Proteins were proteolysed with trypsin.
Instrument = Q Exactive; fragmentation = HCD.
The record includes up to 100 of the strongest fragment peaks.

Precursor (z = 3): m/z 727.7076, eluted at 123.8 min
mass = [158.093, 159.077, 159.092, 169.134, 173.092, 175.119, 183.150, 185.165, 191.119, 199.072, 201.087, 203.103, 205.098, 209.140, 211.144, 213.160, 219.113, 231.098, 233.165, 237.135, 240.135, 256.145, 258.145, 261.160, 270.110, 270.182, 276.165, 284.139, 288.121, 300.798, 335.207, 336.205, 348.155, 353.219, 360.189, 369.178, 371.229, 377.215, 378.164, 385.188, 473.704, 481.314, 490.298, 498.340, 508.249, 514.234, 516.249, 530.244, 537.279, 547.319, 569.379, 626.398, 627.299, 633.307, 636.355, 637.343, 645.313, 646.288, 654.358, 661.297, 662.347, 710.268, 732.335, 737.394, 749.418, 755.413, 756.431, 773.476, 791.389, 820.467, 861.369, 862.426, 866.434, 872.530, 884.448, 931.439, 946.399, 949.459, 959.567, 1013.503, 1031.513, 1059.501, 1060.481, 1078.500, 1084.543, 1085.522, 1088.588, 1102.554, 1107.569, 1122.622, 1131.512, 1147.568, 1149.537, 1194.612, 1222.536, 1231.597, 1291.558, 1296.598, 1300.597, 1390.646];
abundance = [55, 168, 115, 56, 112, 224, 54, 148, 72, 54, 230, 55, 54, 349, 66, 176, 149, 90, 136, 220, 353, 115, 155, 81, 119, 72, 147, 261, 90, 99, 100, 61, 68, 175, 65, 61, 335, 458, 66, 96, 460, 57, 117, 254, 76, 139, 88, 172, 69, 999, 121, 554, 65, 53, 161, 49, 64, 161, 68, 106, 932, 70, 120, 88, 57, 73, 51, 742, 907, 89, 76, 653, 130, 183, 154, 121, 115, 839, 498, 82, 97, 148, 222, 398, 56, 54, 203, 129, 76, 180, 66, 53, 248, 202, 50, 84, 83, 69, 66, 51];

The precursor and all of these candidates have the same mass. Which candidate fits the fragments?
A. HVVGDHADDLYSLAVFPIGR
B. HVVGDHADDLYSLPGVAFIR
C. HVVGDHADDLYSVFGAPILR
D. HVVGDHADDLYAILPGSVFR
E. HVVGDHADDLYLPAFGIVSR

C, that is, HVVGDHADDLYSVFGAPILR. Ion matches (b and y): 13 for A, 13 for B, 17 for C, 12 for D and 13 for E.

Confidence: 0.99
Peak assignments: 175.119 = y1; 498.340 = y4; 569.379 = y5; 626.398 = y6; 773.476 = y7; 872.530 = y8; 959.567 = y9; 1122.622 = y10; 237.135 = b2; 336.205 = b3; 508.249 = b5; 645.313 = b6; 946.399 = b9; 473.704 = b9^2+; 1059.501 = b10; 530.244 = b10^2+; 1222.536 = b11; 158.093 = y1-NH3; 481.314 = y4-NH3; 756.431 = y7-NH3; 627.299 = b6-H2O; 1291.558 = b12-H2O; 646.288 = b12-H2O^2+; 1390.646 = b13-H2O; 209.140 = a2
Probably co-isolated: EKLPWTEFAESAEDGLTTR (3+), giving 258.145 = b2; 276.165 = y2; 371.229 = b3; 377.215 = y3; 490.298 = y4; 547.319 = y5; 654.358 = b5; 662.347 = y6; 755.413 = b6; 791.389 = y7; 862.426 = y8; 884.448 = b7; 949.459 = y9; 1031.513 = b8; 1078.500 = y10; 1102.554 = b9; 1149.537 = y11; 1231.597 = b10